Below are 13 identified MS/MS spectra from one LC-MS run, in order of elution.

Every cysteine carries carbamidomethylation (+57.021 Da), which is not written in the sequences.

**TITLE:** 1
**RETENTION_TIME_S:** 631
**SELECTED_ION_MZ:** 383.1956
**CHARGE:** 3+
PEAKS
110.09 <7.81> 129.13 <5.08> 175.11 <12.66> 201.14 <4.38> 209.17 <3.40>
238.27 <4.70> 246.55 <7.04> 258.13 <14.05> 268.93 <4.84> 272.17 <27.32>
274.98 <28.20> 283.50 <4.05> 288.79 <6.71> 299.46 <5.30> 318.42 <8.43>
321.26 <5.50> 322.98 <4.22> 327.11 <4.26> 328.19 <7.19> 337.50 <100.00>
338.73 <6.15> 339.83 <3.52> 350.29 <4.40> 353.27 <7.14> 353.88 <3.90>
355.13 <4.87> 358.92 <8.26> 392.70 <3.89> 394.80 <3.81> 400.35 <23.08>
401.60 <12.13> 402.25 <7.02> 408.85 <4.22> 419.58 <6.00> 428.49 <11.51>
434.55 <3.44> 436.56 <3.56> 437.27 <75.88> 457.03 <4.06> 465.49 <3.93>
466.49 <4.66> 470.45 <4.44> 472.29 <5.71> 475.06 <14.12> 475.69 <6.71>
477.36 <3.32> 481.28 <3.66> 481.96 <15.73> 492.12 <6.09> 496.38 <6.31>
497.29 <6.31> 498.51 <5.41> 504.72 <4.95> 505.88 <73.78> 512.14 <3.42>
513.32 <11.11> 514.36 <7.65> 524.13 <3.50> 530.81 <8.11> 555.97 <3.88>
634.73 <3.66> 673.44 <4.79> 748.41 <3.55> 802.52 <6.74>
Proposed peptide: HHAECLKPR
Confidence: 0.99
Annotation:
- 175.11: y1
- 272.17: y2
- 274.98: b2
- 318.42: b5++
- 337.50: y5++
- 400.35: y3
- 401.60: y6++
- 428.49: y7-H2O++
- 437.27: y7++
- 475.06: b4
- 505.88: y8++
- 513.32: y4
- 673.44: y5
- 748.41: b6
- 802.52: y6

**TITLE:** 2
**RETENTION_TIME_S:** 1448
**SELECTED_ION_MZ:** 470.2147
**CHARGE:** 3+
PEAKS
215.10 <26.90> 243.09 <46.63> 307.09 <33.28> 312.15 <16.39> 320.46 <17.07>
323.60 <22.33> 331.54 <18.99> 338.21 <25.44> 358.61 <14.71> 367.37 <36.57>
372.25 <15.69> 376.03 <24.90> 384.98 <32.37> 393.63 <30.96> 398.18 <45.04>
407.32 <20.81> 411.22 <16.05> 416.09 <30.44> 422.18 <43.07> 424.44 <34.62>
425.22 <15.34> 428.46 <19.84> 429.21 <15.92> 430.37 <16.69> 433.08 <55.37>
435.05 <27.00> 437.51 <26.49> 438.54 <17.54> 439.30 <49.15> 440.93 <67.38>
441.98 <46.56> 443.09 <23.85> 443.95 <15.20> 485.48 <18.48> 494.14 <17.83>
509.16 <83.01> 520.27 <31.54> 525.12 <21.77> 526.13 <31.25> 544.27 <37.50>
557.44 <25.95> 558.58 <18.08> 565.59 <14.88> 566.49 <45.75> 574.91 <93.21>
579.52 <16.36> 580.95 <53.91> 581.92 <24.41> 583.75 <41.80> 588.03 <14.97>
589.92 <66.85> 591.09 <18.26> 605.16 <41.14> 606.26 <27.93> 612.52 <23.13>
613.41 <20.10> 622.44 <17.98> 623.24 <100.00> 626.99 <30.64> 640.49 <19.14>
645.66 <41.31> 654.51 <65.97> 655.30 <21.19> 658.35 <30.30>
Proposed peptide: LETLSNQNSDCK
Confidence: 0.99
Annotation:
- 215.10: a2
- 243.09: b2
- 307.09: y2
- 393.63: b7++
- 422.18: y3
- 433.08: y7++
- 494.14: b9++
- 509.16: y4
- 544.27: b5
- 583.75: y10++
- 623.24: y5
- 658.35: b6

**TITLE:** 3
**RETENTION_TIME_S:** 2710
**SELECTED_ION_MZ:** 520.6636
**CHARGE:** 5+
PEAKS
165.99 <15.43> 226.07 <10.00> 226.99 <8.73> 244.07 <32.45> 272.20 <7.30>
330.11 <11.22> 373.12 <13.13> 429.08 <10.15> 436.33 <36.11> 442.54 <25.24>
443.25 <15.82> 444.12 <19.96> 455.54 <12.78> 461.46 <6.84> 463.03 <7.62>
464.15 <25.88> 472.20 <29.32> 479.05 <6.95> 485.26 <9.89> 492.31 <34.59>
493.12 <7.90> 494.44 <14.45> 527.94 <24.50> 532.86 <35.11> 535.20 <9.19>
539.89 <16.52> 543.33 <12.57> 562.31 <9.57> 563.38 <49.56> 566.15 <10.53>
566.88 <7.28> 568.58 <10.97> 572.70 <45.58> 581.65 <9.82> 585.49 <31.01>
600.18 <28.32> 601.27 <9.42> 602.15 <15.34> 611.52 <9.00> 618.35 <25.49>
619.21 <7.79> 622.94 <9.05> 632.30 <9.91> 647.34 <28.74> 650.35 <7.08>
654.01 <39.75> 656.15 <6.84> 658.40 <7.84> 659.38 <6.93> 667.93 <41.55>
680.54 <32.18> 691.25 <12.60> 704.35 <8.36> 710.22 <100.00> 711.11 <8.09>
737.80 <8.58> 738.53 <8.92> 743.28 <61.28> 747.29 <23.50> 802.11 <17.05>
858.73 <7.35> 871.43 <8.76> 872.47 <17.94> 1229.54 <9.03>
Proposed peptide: RGDDGVFHLGAPAHDRPLTDVPEK
Confidence: 0.98
Annotation:
- 373.12: y3
- 444.12: b4
- 472.20: y4
- 492.31: y13+++
- 527.94: b10++ or y9++
- 535.20: y15+++
- 563.38: b11++
- 572.70: y16+++
- 585.49: y10++
- 600.18: b6
- 601.27: b6 isotope
- 618.35: y17+++
- 647.34: b13++
- 654.01: y11++
- 680.54: y12-H2O++
- 710.22: b20+++
- 737.80: y13++
- 743.28: b21+++
- 747.29: b7
- 802.11: y15++
- 858.73: y16++

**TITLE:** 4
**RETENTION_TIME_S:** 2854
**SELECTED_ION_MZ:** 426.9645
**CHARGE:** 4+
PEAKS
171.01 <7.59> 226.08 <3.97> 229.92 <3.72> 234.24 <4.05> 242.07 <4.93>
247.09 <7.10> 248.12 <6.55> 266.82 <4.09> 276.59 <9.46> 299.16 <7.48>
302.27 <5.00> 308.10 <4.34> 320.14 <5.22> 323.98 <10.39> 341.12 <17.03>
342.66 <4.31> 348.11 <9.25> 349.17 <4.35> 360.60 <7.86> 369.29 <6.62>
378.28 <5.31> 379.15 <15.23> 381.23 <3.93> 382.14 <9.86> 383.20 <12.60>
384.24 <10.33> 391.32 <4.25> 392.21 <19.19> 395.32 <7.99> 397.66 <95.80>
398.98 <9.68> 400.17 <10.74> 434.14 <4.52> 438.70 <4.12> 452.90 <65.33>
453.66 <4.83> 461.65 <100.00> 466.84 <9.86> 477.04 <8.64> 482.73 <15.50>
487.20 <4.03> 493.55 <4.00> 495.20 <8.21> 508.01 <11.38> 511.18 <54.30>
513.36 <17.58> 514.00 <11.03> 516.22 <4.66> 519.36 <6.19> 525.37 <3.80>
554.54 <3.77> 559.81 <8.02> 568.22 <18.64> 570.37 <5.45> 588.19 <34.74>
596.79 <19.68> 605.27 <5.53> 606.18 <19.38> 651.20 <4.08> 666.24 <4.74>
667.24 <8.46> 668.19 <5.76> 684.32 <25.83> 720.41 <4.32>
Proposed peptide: IQGLTGNVQFDHYGR
Confidence: 0.98
Annotation:
- 242.07: b2
- 299.16: b3
- 383.20: b8-H2O++
- 392.21: b8++
- 397.66: y6++
- 452.90: y7-H2O++
- 461.65: y7++
- 495.20: b5-H2O
- 511.18: y8++
- 513.36: b5
- 568.22: y9++
- 570.37: b6
- 596.79: y10++
- 684.32: b7

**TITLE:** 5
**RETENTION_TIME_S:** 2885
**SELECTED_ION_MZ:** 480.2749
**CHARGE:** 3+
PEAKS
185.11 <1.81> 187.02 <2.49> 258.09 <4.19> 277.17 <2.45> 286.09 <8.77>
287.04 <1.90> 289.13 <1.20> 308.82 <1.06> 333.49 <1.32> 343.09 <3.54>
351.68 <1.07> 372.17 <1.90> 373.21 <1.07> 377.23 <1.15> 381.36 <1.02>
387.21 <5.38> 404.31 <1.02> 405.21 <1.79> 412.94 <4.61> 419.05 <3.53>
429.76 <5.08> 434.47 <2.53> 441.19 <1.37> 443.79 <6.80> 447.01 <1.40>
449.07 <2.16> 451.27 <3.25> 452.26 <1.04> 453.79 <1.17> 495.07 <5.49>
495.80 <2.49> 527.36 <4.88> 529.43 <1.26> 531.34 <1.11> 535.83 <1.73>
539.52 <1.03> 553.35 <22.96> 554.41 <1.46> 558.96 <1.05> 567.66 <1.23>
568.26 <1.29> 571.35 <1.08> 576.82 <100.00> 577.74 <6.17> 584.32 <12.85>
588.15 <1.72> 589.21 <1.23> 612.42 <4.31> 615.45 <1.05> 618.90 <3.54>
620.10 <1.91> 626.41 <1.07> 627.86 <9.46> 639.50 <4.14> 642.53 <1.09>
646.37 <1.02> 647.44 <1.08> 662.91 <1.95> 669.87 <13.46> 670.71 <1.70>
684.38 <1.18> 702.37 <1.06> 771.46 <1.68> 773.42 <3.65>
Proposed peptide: SPSPLPGHIPIPAR
Confidence: 0.90
Annotation:
- 277.17: y5++
- 343.09: y3
- 387.21: b8++
- 443.79: b9++
- 553.35: y5
- 554.41: y5 isotope
- 584.32: y11++
- 627.86: y12++
- 773.42: b8

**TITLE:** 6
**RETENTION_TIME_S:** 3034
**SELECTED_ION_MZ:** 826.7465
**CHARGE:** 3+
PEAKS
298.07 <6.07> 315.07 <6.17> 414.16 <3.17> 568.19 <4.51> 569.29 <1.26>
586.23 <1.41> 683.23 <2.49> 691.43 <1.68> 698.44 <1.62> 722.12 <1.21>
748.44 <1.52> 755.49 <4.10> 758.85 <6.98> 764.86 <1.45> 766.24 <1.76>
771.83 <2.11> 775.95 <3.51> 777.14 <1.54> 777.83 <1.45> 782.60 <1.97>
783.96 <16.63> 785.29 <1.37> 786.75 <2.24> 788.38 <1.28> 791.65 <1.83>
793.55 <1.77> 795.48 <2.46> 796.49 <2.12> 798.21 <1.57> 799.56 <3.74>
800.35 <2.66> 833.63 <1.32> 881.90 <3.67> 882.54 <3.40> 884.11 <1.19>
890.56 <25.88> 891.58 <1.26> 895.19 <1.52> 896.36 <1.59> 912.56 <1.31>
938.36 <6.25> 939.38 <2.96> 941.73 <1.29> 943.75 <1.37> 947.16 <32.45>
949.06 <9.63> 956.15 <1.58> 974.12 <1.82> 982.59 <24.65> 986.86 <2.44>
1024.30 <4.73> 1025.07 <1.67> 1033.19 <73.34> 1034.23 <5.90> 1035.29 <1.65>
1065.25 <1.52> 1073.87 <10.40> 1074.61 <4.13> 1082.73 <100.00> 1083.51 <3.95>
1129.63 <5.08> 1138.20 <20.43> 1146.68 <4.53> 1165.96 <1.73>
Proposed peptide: WQVTAINVGNINNDKKDETYR
Confidence: 0.99
Annotation:
- 298.07: b2-NH3
- 315.07: b2
- 414.16: b3
- 683.23: y5
- 755.49: y12++
- 783.96: y13++
- 795.48: b7-H2O
- 890.56: y15++
- 947.16: y16++
- 982.59: y17++
- 1033.19: y18++
- 1073.87: y19-H2O++ or y19-NH3++
- 1082.73: y19++
- 1146.68: y20++

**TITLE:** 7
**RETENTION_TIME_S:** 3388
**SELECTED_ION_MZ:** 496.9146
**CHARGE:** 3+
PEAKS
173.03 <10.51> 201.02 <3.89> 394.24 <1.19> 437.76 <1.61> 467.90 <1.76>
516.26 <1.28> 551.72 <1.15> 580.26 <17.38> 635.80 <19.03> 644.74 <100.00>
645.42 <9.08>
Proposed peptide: SIEGDLSSAIHMTK
Confidence: 0.90
Annotation:
- 173.03: a2
- 201.02: b2
- 516.26: y4
- 580.26: y11++
- 635.80: y12-H2O++
- 644.74: y12++

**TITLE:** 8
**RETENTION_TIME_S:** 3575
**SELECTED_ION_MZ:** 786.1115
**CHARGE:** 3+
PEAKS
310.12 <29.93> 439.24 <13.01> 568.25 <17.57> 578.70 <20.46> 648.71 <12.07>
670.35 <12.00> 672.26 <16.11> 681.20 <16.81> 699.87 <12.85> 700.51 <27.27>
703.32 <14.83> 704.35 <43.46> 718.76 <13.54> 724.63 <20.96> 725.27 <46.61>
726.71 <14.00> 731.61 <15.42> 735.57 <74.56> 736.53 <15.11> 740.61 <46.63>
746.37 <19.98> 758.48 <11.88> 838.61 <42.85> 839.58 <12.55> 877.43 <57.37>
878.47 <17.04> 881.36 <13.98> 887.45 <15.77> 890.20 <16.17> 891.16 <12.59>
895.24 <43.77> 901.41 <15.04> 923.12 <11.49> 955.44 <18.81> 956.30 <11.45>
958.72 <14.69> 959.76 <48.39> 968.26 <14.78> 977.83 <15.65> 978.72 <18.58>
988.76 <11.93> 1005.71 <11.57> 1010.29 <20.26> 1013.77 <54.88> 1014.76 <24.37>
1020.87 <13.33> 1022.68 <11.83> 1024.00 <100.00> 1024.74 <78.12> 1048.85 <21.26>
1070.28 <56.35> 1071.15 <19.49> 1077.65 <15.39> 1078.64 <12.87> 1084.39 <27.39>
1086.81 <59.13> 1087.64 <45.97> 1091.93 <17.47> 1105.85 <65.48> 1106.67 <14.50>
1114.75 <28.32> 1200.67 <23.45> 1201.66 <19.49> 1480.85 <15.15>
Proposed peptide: AIKAKMDELRPLIPVLEEYK
Confidence: 0.99
Annotation:
- 310.12: y2
- 439.24: y3
- 568.25: y4
- 578.70: b10++
- 681.20: y5
- 731.61: b13-H2O++ or b19-H2O+++
- 735.57: y12++
- 740.61: b13++
- 758.48: b7
- 838.61: b15++
- 877.43: y7
- 878.47: y7 isotope
- 887.45: b8
- 895.24: b16++
- 923.12: y15++
- 959.76: b17++
- 1022.68: y17++
- 1024.00: b18++
- 1086.81: y18++
- 1105.85: b19++
- 1200.67: y10
- 1201.66: y10 isotope

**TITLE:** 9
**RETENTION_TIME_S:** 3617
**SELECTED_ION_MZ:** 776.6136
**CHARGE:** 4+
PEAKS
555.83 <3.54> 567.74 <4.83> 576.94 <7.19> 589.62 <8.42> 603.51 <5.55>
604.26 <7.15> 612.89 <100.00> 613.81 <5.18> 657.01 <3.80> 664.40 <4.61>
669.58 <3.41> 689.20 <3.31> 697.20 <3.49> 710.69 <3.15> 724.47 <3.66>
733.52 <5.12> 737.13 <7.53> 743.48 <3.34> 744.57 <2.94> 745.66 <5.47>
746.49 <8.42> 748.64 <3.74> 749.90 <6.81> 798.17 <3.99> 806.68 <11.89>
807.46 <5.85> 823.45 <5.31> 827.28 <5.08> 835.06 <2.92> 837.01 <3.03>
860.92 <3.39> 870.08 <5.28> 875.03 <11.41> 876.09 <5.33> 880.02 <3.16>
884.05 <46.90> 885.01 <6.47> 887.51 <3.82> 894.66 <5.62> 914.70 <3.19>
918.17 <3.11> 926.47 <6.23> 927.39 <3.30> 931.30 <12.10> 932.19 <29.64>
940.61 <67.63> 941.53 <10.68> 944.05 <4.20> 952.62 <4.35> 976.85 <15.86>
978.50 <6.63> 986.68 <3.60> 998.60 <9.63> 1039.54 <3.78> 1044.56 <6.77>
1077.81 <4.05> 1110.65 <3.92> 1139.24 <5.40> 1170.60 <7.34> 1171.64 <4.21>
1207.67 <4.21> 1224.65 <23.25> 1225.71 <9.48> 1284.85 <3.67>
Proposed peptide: LPHCVSEESLACDNPGLPENGYQILYK
Confidence: 0.99
Annotation:
- 664.40: y5
- 746.49: y13++
- 806.68: b14++
- 823.45: b7
- 875.03: b16-H2O++
- 884.05: b16++
- 931.30: b17-H2O++
- 940.61: b17++
- 976.85: y17++
- 998.60: y8
- 1039.54: b9
- 1224.65: y10
- 1225.71: y10 isotope

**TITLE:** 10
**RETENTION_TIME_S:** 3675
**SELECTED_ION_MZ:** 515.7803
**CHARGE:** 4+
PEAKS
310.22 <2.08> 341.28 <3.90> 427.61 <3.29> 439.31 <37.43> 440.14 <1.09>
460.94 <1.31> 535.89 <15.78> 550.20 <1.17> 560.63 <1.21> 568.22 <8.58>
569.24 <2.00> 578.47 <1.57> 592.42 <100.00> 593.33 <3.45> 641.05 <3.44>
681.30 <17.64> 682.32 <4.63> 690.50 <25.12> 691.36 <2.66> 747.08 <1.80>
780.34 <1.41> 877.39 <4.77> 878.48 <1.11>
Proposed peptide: AKM[Oxidation]DELRPLIPVLEEYK
Confidence: 0.90
Annotation:
- 310.22: y2
- 341.28: y5++
- 427.61: b11+++
- 439.31: y3 or y7++
- 535.89: b9++
- 568.22: y4
- 569.24: y4 isotope
- 592.42: b10++
- 641.05: b11++
- 681.30: y5
- 682.32: y5 isotope
- 690.50: b12++
- 780.34: y6
- 877.39: y7
- 878.48: y7 isotope

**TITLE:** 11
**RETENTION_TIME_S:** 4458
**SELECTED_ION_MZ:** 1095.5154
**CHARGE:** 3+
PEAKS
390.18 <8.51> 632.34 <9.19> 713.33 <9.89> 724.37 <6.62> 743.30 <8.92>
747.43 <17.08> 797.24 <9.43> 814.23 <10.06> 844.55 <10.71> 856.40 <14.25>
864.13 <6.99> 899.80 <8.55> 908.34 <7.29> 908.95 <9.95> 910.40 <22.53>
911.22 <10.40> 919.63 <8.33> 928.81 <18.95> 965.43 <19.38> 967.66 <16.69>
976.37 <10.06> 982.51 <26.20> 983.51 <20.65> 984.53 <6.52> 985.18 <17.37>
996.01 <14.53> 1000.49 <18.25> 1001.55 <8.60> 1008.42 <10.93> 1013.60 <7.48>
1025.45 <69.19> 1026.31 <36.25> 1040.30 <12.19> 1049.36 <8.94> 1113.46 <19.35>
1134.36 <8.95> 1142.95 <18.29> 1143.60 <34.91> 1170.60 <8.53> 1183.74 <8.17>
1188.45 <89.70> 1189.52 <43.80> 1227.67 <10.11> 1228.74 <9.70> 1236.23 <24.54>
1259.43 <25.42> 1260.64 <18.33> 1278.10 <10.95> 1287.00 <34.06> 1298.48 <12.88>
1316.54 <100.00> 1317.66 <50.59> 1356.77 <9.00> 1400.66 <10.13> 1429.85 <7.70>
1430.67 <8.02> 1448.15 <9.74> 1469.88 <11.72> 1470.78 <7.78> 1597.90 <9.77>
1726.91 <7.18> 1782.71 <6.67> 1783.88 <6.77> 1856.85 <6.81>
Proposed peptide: EEVQNLTSVLNELQEEIGAYDYDELQSR
Confidence: 0.99
Annotation:
- 390.18: y3
- 632.34: y5
- 713.33: b6
- 747.43: y6
- 814.23: b7
- 844.55: y14++
- 864.13: b15++
- 908.34: y15++
- 910.40: y7
- 911.22: y7 isotope
- 919.63: b16-H2O++
- 928.81: b16++
- 965.43: y16++
- 982.51: b9-H2O
- 983.51: b9-H2O isotope
- 985.18: b17++
- 1000.49: b9
- 1001.55: b9 isotope
- 1008.42: y8-NH3
- 1013.60: b18++
- 1025.45: y8
- 1026.31: y8 isotope
- 1049.36: b19++
- 1113.46: b10
- 1142.95: y19++
- 1183.74: y20-H2O++
- 1188.45: y9
- 1189.52: y9 isotope
- 1227.67: b11
- 1228.74: b11 isotope
- 1236.23: y21++
- 1259.43: y10
- 1287.00: y22++
- 1298.48: y11-H2O
- 1316.54: y11
- 1317.66: y11 isotope
- 1356.77: b12
- 1400.66: y24++
- 1448.15: b25++
- 1597.90: b14
- 1726.91: b15

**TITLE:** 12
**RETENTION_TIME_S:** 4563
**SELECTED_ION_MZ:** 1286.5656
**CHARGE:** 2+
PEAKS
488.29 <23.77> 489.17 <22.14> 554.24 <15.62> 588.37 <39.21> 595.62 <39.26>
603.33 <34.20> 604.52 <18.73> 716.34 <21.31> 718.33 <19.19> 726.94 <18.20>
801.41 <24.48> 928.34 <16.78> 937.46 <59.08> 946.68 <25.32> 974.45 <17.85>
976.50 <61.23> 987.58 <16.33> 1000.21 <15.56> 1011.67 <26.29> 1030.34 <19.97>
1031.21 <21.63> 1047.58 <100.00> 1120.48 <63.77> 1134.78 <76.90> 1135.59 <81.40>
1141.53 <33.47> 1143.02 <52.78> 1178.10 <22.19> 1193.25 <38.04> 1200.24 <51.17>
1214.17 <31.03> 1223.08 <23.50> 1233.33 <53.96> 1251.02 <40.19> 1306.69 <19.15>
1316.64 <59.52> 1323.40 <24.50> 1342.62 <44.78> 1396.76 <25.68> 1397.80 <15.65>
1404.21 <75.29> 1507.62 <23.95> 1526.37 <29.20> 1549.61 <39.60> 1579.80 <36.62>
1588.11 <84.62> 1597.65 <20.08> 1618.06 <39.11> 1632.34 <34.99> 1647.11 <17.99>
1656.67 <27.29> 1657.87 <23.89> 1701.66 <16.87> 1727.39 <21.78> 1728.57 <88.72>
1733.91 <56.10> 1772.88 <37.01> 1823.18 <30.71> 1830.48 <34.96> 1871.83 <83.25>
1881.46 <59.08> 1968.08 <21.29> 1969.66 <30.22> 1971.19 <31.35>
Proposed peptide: DVLDCVVDEMDFSAMELDEALR
Confidence: 0.99
Annotation:
- 488.29: y4
- 603.33: y5 or b5
- 716.34: y6
- 801.41: b7
- 976.50: y8
- 1047.58: y9
- 1134.78: y10
- 1396.76: y12
- 1397.80: y12 isotope
- 1507.62: b13-H2O
- 1656.67: y14
- 1657.87: y14 isotope
- 1969.66: y17 or b17

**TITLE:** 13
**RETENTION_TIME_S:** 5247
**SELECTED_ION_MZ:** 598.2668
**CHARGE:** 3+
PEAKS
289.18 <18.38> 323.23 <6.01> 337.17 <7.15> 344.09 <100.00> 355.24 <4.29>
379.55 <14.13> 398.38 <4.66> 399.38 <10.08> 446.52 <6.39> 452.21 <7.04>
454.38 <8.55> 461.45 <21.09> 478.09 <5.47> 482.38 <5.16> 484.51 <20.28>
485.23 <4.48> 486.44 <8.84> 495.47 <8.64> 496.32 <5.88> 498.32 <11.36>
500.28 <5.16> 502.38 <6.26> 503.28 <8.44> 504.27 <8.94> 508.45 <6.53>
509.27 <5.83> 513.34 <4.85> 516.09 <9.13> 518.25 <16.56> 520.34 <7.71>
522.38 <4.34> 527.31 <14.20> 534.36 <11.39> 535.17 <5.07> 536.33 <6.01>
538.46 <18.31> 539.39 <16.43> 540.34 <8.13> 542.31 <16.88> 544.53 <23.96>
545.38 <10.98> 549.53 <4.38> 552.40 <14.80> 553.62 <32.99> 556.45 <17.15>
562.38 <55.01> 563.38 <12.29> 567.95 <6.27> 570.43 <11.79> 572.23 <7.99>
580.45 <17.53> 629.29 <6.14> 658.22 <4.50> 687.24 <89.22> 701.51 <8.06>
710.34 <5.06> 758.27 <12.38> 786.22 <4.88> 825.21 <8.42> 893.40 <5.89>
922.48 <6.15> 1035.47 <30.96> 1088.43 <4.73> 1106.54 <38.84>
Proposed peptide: FGSWMTDPLAPEGDNR
Confidence: 0.99
Annotation:
- 289.18: y2
- 344.09: y6++
- 461.45: y4 or b8++
- 478.09: b4
- 518.25: b9++
- 542.31: y10++
- 553.62: b10++
- 572.23: y5-H2O
- 687.24: y6
- 710.34: b6
- 758.27: y7
- 825.21: b7
- 922.48: b8
- 1035.47: b9
- 1106.54: b10

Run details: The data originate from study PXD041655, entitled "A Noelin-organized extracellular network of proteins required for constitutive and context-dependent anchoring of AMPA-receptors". Species in the dataset: Mus musculus and Rattus norvegicus. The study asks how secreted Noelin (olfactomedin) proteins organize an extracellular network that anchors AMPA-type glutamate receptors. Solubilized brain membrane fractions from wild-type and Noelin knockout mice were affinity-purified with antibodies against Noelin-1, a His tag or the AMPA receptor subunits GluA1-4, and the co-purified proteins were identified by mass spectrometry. Recorded for this sample: method: Orbitrap Elite, nanoLC-MS/MS, CID top-10, positive; genotype: wild type; treatment: affinity purification with anti-His-tag antibody. Digest: trypsin. Fragmentation was done with CID. Fragment masses are of low resolution, good to about 0.5 m/z.